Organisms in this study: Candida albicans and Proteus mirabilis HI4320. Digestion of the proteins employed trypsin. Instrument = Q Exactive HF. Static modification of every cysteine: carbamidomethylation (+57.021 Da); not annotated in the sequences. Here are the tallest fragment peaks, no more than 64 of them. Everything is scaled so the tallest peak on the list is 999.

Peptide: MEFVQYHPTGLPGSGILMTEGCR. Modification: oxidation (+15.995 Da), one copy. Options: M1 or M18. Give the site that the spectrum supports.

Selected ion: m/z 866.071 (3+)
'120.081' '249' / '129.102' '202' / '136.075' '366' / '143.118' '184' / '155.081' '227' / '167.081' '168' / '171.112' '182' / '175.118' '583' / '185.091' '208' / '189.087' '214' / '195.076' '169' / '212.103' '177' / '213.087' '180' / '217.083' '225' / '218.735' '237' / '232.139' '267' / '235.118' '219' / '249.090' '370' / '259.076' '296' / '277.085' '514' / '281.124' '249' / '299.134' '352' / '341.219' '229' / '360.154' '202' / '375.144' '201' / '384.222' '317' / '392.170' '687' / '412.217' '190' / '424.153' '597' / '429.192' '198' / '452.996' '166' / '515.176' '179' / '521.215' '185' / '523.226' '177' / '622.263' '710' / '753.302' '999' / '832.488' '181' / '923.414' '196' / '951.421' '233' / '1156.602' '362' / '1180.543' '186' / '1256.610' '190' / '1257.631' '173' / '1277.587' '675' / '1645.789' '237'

M1 carries the modification: M(ox)EFVQYHPTGLPGSGILMTEGCR. The modification must be on M1, not on M18, to fit b3 at 424.153, y6 at 753.302 and y12 at 1277.587.

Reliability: 99%
Peak assignments:
753.302: y6
622.263: y5
392.170: y3
1277.587: y12
424.153: b3
175.118: y1
277.085: b2
249.090: a2
136.075: immonium Y
299.134: int. PGSG
259.076: b2-H2O
120.081: immonium F
1645.789: y16
155.081: int. PG
235.118: int. HP
360.154: b3-CH4SO
375.144: y3-NH3
412.217: int. PGSGI
1180.543: y11
521.215: y4
143.118: int. GL-CO
171.112: int. GL
213.087: b2-CH4SO
523.226: b4